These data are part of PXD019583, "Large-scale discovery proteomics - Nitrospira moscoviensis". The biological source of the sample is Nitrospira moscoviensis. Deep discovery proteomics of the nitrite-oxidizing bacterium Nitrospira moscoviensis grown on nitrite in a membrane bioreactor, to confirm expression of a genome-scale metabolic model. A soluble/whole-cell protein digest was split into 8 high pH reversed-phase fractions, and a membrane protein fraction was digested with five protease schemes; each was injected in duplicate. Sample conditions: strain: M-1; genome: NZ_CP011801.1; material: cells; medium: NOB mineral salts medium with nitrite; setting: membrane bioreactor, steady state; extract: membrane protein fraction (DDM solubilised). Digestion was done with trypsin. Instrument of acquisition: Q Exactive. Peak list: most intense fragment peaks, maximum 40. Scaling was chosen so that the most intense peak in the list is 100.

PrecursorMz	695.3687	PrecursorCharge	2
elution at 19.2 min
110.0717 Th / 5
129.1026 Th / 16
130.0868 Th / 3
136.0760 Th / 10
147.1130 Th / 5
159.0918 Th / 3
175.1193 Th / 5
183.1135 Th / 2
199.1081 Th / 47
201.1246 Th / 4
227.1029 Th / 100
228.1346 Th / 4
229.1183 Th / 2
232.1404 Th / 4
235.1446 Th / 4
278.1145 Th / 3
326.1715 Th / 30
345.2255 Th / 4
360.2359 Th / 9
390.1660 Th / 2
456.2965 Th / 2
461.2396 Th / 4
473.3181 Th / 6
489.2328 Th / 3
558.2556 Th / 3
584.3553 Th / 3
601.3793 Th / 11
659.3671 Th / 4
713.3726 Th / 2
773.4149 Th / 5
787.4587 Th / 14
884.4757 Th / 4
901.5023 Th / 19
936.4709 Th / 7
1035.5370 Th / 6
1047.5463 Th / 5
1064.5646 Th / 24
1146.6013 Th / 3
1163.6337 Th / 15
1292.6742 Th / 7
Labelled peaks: 147.1130: y(1) +K, 360.2359: y(3) +GR, 473.3181: y(4) +L, 601.3793: y(5) +Q, 787.4587: y(6) +W, 901.5023: y(7) +N, 1064.5646: y(8) +Y, 1163.6337: y(9) +V, 1292.6742: y(10) +E, 227.1029: b(2) +PE, 326.1715: b(3) +V, 489.2328: b(4) +Y, 129.1026: y(1)-H2O, 130.0868: y(1)-NH3, 456.2965: y(4)-NH3, 584.3553: y(5)-NH3, 884.4757: y(7)-NH3, 1047.5463: y(8)-NH3, 1146.6013: y(9)-NH3, 199.1081: a(2), 461.2396: a(4), 201.1246: int(EV-CO), 229.1183: int(EV), 278.1145: int(YN), 136.0760: Y immonium, 159.0918: W immonium
Call: PEVYNWQLGRK (confidence 99%)
Mods: none
Chemical formula: C64H96N18O17
Calculated monoisotopic mass: 1388.7201 Da
Residues the ladder does not order: G9-R10